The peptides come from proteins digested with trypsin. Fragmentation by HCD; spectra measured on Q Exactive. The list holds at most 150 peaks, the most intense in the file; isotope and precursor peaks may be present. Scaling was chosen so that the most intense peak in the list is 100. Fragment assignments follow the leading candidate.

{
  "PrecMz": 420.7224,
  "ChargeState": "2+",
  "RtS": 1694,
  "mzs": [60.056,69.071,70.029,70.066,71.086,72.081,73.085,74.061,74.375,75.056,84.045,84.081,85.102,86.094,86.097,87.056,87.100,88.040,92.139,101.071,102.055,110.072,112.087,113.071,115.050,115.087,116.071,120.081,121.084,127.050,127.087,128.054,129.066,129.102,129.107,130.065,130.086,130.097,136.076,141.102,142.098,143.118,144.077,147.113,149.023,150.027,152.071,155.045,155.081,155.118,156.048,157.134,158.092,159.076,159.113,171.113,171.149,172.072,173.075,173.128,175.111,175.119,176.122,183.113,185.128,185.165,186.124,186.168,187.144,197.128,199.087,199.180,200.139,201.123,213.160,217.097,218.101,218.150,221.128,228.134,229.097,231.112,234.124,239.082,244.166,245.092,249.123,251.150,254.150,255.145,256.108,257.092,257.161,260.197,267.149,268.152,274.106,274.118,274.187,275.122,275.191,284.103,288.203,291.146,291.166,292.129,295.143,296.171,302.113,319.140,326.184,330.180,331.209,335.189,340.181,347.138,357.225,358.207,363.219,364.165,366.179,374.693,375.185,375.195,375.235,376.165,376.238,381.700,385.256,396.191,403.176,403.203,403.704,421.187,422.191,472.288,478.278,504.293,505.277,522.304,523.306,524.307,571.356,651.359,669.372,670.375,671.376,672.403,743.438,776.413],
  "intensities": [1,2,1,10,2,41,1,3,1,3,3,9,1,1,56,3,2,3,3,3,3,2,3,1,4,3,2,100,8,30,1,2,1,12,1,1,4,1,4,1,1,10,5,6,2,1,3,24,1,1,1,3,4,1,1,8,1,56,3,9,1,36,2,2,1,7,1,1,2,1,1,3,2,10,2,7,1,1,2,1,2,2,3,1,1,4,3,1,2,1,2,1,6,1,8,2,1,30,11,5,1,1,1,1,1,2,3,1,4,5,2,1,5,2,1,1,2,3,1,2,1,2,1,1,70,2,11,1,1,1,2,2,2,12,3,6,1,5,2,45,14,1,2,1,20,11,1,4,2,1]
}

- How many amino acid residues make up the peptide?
  Residues: 7.

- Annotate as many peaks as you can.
  175.119 y1; 274.187 y2; 375.235 y3; 522.304 y4; 669.372 y5; 335.189 y5 2+; 172.072 b2; 319.140 b3; 158.092 y1-NH3; 257.161 y2-NH3; 357.225 y3-H2O; 358.207 y3-NH3; 504.293 y4-H2O; 505.277 y4-NH3; 651.359 y5-H2O; 326.184 y5-H2O 2+; 155.045 b2-NH3; 302.113 b3-NH3; 144.077 a2; 291.146 a3; 173.128 int TV-CO; 183.113 int TV-H2O; 201.123 int TV; 221.128 int FT-CO; 231.112 int FT-H2O; 249.123 int FT; 267.149 int FF-CO; 295.143 int FF; 396.191 int FFT; 72.081 imm(V); 74.061 imm(T); 87.056 imm(N); 112.087 imm(R-NH3); 120.081 imm(F); 73.085 imm(V) isotope; 121.084 imm(F) isotope; 156.048 b2-NH3 isotope; 173.075 b2 isotope; 176.122 y1 isotope; 268.152 int FF-CO isotope; 275.191 y2 isotope; 376.238 y3 isotope; 523.306 y4 isotope; 524.307 y4 2nd isotope; 670.375 y5 isotope; 671.376 y5 2nd isotope

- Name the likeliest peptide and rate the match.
  GNFFTVR
Match confidence: 99%

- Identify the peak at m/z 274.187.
  m/z 274.187 is labelled y2, which refers to the last 2 residues (VR), charge 1+.

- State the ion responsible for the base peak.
  The signal at m/z 120.081 is annotated imm(F): the immonium ion of phenylalanine.

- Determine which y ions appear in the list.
  y1, y2, y3, y4 and y5.